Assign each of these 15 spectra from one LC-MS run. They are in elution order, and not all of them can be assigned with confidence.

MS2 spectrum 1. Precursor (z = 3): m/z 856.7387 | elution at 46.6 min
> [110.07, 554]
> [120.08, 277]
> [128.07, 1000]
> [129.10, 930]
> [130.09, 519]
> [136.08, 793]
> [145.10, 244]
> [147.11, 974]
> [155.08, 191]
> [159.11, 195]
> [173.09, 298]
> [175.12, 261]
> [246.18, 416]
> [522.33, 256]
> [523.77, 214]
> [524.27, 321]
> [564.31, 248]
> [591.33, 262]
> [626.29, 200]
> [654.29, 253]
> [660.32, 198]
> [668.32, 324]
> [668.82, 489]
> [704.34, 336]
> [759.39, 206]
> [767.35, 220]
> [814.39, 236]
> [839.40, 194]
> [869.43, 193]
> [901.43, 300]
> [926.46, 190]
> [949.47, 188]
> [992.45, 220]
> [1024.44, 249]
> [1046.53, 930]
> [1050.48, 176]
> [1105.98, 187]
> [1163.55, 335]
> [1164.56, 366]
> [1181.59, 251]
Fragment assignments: y1 +K 147.11, y2 +V 246.18, y5 +GFN 564.31, y9 949.47, b11^2 654.29, y1-H2O 129.10, y1-NH3 130.09, a2 159.11, immonium H 110.07, immonium F 120.08
Hits: {"SVEM[Oxidation]HHEALQEALQGDNVGFNVK": "40%", "something unlisted": "60%"}
Observed mass: 2567.194 Da

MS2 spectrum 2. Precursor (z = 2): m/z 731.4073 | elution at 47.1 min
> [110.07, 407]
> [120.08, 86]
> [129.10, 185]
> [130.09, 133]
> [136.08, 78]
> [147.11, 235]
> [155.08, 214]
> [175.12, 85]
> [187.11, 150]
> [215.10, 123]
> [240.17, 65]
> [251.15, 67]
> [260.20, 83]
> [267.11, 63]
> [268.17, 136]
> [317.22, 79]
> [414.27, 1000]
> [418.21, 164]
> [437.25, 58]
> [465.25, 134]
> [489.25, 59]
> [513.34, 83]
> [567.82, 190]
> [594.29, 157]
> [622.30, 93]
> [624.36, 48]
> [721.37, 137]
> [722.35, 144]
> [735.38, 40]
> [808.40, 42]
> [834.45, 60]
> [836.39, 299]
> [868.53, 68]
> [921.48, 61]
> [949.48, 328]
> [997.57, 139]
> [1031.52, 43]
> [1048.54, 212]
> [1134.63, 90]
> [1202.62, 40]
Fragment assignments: y1 +K 147.11, y2 +I 260.20, y3 +G 317.22, y4 +P 414.27, y5 +V 513.34, y8 +QNI 868.53, y9 +E 997.57, y10 +H 1134.63, y10^2 567.82, y11^2 +L 624.36, b2 +DV 215.10, b4 +LH 465.25, b5 +E 594.29, b6 +Q 722.35, b7 +N 836.39, b8 +I 949.48, b9 +V 1048.54, b11 +PG 1202.62, y1-H2O 129.10, y1-NH3 130.09, b9-NH3 1031.52, a2 187.11, a4 437.25, a7 808.40, a8 921.48, internal-PG 155.08, internal-LH 251.15, internal-HE 267.11, internal-PGI 268.17, immonium H 110.07
Hits: {"DVLHEQNIVPGIK": "99%"}
Theoretical neutral mass: 1460.7987 Da | Intensity explained: 85% | Observed mass: 1460.800 Da

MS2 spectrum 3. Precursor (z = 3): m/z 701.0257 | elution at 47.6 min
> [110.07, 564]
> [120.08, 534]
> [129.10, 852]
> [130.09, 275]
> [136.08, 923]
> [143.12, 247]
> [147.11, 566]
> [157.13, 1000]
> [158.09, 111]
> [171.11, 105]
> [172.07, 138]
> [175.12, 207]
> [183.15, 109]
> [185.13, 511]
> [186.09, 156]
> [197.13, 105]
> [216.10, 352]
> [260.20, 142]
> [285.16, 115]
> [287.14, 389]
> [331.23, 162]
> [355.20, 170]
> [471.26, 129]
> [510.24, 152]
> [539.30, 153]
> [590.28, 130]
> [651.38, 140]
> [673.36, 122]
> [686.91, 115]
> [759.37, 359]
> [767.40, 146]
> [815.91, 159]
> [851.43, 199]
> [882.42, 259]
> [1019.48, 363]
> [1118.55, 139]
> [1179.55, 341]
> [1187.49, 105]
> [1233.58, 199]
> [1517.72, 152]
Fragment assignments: -
Hits: unknown
Observed mass: 2100.055 Da

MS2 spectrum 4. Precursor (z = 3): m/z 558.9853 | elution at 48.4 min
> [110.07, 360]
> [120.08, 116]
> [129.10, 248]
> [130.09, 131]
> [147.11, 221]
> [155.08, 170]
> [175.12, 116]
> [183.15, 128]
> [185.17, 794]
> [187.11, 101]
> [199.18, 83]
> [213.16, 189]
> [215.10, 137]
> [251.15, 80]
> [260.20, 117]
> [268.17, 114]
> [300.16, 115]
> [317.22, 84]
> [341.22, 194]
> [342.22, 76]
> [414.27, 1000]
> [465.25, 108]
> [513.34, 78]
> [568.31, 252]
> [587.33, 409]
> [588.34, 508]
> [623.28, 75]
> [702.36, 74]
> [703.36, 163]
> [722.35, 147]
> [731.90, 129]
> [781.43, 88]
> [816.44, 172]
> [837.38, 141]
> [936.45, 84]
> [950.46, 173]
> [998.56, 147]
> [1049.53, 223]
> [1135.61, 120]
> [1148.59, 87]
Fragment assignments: y1 +K 147.11, y2 +I 260.20, y3 +G 317.22, y4 +P 414.27, y5 +V 513.34, y9 998.56, y10 +H 1135.61, y10^2 568.31, y13^2 +DVL 731.90, y14^2 +V 781.43, b2 +IV 213.16, b9 1049.53, y1-H2O 129.10, y1-NH3 130.09, a2 185.17, internal-PG 155.08, internal-VD-CO 187.11, internal-VD 215.10, internal-LH 251.15, internal-PGI 268.17, internal-DVLH 465.25, immonium H 110.07
Hits: {"IVDVLHEQN[Deamidated]IVPGIK": "55%", "IVDVLHEQ[Deamidated]NIVPGIK": "40%"}
The site of the modification is ambiguous.
Observed mass: 1673.934 Da

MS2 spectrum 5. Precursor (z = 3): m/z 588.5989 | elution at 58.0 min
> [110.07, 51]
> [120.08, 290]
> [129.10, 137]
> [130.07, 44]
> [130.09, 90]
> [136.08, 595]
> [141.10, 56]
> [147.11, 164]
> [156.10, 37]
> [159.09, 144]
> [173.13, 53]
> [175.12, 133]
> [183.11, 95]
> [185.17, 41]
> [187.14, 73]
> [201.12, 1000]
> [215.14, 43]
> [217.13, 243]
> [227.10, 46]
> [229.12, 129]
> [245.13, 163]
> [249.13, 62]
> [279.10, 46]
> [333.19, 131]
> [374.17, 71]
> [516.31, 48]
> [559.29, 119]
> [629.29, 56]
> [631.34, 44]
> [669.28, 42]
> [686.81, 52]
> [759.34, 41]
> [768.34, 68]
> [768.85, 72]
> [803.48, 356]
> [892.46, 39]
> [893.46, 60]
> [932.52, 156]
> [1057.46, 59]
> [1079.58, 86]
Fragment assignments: y1 +K 147.11, y2 +W 333.19, y9 1057.46, y11^2 +SI 629.29, y12^2 +D 686.81, y13^2 +Y 768.34, b2 +DL 229.12, y1-H2O 129.10, y1-NH3 130.09, y13-H2O^2 759.34, b3-H2O 374.17, a2 201.12, internal-YD 279.10, immonium Y 136.08, immonium W 159.09
Hits: {"DLYDSIAAGNYPEWK and a sodium ion in place of a proton (+21.982 Da), position not fixed by the fragments": "40%", "something unlisted": "60%"}
Observed mass: 1762.775 Da

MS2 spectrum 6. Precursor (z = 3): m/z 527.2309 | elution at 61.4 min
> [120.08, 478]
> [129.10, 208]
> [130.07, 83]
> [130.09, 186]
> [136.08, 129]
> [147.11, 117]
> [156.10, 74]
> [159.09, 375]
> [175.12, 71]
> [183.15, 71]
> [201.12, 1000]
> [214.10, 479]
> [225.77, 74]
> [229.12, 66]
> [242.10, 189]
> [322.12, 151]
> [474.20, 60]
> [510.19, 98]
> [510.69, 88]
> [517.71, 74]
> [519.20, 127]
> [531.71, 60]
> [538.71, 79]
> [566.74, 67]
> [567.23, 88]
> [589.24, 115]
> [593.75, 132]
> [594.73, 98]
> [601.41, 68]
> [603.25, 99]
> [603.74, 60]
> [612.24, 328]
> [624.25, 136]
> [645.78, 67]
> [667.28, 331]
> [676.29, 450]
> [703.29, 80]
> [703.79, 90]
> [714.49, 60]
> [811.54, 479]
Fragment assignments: -
Hits: unassigned
Observed mass: 1578.671 Da

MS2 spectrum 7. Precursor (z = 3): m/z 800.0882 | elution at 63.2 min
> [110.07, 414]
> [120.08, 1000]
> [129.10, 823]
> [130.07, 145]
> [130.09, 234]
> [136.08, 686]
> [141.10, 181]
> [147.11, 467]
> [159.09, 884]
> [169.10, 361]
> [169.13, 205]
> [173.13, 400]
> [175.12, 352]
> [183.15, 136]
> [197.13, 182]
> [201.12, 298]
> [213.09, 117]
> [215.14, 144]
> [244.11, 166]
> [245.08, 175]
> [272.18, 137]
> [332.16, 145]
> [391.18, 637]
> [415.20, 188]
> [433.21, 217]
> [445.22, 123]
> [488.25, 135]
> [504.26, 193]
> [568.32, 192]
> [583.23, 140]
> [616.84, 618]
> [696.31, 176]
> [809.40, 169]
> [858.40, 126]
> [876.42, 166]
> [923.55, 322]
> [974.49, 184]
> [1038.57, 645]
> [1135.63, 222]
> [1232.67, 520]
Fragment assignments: y1 +R 175.12, y8 923.55, y9 +D 1038.57, y10 +P 1135.63, y10^2 568.32, y11 +P 1232.67, y11^2 616.84, b3 +FGW 391.18, b4 +I 504.26, internal-PA-CO 141.10, internal-PA 169.10, internal-VP-CO 169.13, internal-VT-CO 173.13, internal-VP 197.13, internal-VT 201.12, internal-PD 213.09, internal-GW 244.11, internal-PAY 332.16, internal-PAYT 433.21, immonium H 110.07, immonium F 120.08, immonium Y 136.08, immonium W 159.09
Hits: {"FGWIVPAYTMPPDAQHVTVLR": "85%", "something unlisted": "15%"}
Theoretical neutral mass: 2397.2304 Da | Intensity explained: 71% | Observed mass: 2397.243 Da

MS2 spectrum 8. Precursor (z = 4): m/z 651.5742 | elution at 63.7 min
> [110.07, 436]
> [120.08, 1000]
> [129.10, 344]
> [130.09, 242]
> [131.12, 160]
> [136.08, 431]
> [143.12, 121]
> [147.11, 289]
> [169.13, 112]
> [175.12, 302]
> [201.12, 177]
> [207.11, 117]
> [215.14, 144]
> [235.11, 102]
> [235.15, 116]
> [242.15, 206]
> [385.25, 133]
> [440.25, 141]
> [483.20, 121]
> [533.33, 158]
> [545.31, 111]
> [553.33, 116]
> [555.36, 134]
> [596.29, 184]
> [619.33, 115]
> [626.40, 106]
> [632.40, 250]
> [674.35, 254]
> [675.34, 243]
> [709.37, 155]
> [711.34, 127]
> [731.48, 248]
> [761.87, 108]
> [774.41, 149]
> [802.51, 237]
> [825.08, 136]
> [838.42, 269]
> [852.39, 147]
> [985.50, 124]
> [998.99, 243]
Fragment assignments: y1 +R 175.12, y4 +EQI 545.31, y5 +E 674.35, y17^2 998.99, b2 +IQ 242.15, b15^2 852.39, immonium H 110.07
Hits: {"IQVEHPVTEMISSVDLIEEQIR and a potassium ion in place of a proton (+37.956 Da), position not fixed by the fragments": "40%", "something unlisted": "60%"}
Observed mass: 2602.268 Da

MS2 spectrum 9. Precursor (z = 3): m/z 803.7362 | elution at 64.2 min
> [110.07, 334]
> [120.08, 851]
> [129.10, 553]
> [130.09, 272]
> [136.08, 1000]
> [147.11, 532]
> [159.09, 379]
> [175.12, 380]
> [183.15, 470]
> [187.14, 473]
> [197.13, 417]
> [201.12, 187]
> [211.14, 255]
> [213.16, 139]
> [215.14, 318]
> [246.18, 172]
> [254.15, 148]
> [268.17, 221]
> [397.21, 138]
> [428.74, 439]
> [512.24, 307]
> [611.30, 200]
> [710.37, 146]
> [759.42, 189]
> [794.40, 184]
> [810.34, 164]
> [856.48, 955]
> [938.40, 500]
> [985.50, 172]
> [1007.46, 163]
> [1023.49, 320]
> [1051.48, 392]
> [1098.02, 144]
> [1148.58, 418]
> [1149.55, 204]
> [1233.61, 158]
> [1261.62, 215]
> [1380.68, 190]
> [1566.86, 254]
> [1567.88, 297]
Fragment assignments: y1 +K 147.11, y2 +V 246.18, y7 759.42, y8 +P 856.48, y8^2 428.74, y10 +YE 1148.58, y19^2 1098.02, b2 +IT 215.14, b7 810.34, b8 +Q 938.40, b9 +L 1051.48, b11 +PI 1261.62, y1-H2O 129.10, y1-NH3 130.09, b2-H2O 197.13, b3-H2O 268.17, a2 187.14, a9 1023.49, internal-LP-CO 183.15, internal-LP 211.14, internal-EPGL 397.21, internal-PGLED 512.24, internal-PGLEDV 611.30, immonium Y 136.08, immonium W 159.09
Hits: {"ITAWNSDQLPIYEPGLEDVVK + a sodium ion in place of a proton (+21.982 Da) (site open)": "40%", "something unlisted": "60%"}
Observed mass: 2408.187 Da

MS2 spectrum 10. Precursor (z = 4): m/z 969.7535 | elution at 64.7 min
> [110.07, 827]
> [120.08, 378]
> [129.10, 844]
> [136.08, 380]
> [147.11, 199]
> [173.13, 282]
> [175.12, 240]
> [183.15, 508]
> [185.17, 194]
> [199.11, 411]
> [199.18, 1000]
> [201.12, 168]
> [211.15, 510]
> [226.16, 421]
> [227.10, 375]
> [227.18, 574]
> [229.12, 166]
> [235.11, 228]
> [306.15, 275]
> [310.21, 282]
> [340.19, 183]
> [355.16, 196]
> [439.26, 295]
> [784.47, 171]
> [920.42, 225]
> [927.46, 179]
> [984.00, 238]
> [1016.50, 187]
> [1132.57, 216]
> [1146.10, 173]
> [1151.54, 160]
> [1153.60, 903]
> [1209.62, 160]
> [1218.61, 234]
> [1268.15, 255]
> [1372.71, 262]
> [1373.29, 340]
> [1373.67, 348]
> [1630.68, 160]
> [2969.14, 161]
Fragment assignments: y1 +K 147.11, y16^2 927.46, y17^2 +L 984.00, y20^2 +PEI 1153.60, y24^2 1372.71, b2 +YA 235.11, b3 +A 306.15, b9 920.42, b11 +LV 1132.57, y1-H2O 129.10, internal-LVP 310.21, internal-PEI 340.19, internal-PIVE 439.26, immonium H 110.07, immonium F 120.08, immonium Y 136.08
Hits: {"YAAISQDNGLVPIVEPEILLD[Dehydrated]GEHNIDRTFEVAQK": "10%", "YAAISQDNGLVPIVEPEILLDGEHNID[Dehydrated]RTFEVAQK": "10%", "YAAISQDNGLVPIVEPEILLDGEHNIDRT[Dehydrated]FEVAQK": "10%", "something unlisted": "70%"}
The site of the modification is ambiguous.
Observed mass: 3874.985 Da

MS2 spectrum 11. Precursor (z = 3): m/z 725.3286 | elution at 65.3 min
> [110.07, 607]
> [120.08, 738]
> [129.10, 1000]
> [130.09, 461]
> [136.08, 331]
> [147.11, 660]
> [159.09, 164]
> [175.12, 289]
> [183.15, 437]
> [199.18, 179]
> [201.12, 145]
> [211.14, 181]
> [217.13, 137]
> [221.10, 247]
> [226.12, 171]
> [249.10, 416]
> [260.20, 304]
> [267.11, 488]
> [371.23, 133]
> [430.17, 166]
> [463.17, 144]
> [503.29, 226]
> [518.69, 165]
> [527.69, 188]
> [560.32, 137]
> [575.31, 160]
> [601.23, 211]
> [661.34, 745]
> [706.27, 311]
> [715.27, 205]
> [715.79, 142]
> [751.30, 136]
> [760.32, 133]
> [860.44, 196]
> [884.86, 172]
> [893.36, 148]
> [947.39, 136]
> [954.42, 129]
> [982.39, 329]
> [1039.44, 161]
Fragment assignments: y1 +K 147.11, y2 +L 260.20, y5 +ADE 575.31, y8 +DAV 860.44, y16^2 954.42, b2 +EH 267.11, b3 +Y 430.17, b7^2 463.17, b8^2 +E 527.69, b9^2 +F 601.23, b11^2 +ID 715.27, b15^2 893.36, y1-H2O 129.10, y1-NH3 130.09, y3-H2O 371.23, b2-H2O 249.10, b8-H2O^2 518.69, b11-H2O^2 706.27, b15-NH3^2 884.86, immonium H 110.07, immonium F 120.08, immonium Y 136.08
Hits: {"EHYLNTEEFIDAVADELK + a potassium ion in place of a proton (+37.956 Da) (site open)": "90%"}
Observed mass: 2172.964 Da

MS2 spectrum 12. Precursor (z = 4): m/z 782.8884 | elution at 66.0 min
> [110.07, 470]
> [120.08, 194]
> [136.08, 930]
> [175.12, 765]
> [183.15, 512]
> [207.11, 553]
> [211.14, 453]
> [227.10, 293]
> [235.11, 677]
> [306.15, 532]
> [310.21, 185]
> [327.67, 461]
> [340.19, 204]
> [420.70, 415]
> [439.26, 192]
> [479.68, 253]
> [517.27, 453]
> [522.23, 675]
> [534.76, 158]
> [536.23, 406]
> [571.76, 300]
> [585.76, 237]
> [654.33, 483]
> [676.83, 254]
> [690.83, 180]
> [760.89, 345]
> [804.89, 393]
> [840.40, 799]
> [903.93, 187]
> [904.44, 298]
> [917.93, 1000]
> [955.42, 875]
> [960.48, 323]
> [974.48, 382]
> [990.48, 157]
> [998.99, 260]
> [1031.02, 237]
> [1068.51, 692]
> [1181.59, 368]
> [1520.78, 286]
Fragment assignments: y1 +R 175.12, y4 +NID 517.27, y5 +H 654.33, y5^2 327.67, y7 +GE 840.40, y7^2 420.70, y8 +D 955.42, y9 +L 1068.51, y9^2 534.76, y10 +L 1181.59, y13 +PEI 1520.78, y13^2 760.89, b2 +YA 235.11, b3 +A 306.15, a2 207.11, internal-PI-CO 183.15, internal-PI 211.14, internal-EP 227.10, internal-LVP 310.21, internal-PEI 340.19, internal-PIVE 439.26, immonium H 110.07, immonium Y 136.08
Hits: {"YAAISQDNGLVPIVEPEILLDGEHNIDR, carrying a potassium ion in place of a proton (+37.956 Da) at an undetermined site": "40%", "something unlisted": "60%"}
Observed mass: 3127.524 Da

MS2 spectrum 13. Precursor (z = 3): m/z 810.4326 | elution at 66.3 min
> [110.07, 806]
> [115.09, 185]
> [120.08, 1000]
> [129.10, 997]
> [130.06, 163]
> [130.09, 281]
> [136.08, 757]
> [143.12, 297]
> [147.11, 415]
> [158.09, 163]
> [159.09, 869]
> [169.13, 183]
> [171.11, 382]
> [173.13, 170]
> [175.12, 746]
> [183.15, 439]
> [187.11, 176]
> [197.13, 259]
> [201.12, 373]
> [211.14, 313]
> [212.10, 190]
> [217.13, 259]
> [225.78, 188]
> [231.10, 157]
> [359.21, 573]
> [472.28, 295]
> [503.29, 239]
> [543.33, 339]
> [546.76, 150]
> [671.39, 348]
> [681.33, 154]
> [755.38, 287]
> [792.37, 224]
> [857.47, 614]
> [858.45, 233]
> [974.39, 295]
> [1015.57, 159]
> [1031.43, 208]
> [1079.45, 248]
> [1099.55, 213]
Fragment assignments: y1 +R 175.12, y3 +PS 359.21, y4 +L 472.28, y5 +A 543.33, y6 +Q 671.39, y7 +W 857.47, b6 755.38, y1-NH3 158.09, internal-VT-CO 173.13, internal-LP-CO 183.15, internal-VT 201.12, internal-LP 211.14, internal-TE 231.10, immonium H 110.07, immonium F 120.08, immonium W 159.09
Hits: {"LLHPFM[Oxidation]PFVTEELWQALPSR isolated at M+2": "75%", "something unlisted": "25%"}
Observed mass: 2428.276 Da (M+2 peak)

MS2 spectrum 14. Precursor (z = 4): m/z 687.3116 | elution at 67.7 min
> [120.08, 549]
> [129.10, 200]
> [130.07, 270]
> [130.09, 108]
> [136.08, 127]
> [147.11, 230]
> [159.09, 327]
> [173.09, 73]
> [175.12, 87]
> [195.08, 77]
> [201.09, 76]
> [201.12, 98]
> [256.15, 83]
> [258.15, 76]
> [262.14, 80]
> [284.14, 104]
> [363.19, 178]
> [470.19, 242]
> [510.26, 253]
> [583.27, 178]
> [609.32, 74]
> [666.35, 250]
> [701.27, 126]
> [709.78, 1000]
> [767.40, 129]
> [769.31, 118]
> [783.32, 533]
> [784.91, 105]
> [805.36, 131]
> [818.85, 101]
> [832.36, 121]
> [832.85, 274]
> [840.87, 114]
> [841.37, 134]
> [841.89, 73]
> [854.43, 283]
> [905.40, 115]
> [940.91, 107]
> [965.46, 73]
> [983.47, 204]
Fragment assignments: y1 +K 147.11, y2 +D 262.14, y3 +T 363.19, y4 +F 510.26, y5 +V 609.32, y6 +G 666.35, y7 +T 767.40, y8 +S 854.43, y9 +E 983.47, y15^2 805.36, y16^2 +A 840.87, y17^2 +E 905.40, y18^2 +A 940.91, b4 470.19, b5 +I 583.27, y1-H2O 129.10, y1-NH3 130.09, y3-H2O^2 173.09, y9-H2O 965.46, y16-NH3^2 832.36, b2-NH3 195.08, internal-AE 201.09, internal-PW-CO 256.15, internal-TGV 258.15, internal-PW 284.14, immonium F 120.08, immonium W 159.09, y16^2+i 841.37
Hits: {"NPEEIPWAEAGADFVVESTGVFTDK plus a calcium ion in place of two protons (+37.947 Da), site not determined": "90%"}
Observed mass: 2745.217 Da

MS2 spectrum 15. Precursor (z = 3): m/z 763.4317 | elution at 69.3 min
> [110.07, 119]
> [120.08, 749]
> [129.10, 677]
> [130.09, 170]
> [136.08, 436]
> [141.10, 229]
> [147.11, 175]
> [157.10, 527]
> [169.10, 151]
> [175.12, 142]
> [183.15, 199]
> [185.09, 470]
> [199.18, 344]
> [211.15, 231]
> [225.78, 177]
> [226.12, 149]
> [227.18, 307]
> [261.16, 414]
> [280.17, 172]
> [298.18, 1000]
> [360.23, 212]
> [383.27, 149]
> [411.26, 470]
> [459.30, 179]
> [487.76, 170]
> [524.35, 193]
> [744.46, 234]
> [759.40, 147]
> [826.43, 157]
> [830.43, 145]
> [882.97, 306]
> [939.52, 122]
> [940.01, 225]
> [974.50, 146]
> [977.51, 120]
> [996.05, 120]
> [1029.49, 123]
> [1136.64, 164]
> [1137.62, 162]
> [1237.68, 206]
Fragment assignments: y1 +K 147.11, y2 +N 261.16, y3 +V 360.23, y4 +V 459.30, y7 +ATL 744.46, y11 1136.64, y12 +T 1237.68, y16^2 826.43, y17^2 +I 882.97, y18^2 +I 939.52, y19^2 +L 996.05, b2 +SP 185.09, b3 +L 298.18, b4 +L 411.26, b5 +I 524.35, y1-H2O 129.10, y1-NH3 130.09, b3-H2O 280.17, a2 157.10, a4 383.27, internal-PL-CO 183.15, internal-LL-CO 199.18, internal-PL 211.15, internal-LL 227.18
Hits: {"SPLLIIAEDVTGEALATLVVNK + a sodium ion in place of a proton (+21.982 Da) (site open)": "90%"}
Observed mass: 2287.273 Da

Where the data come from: Proteins were cut into peptides with trypsin. Fragmentation: HCD.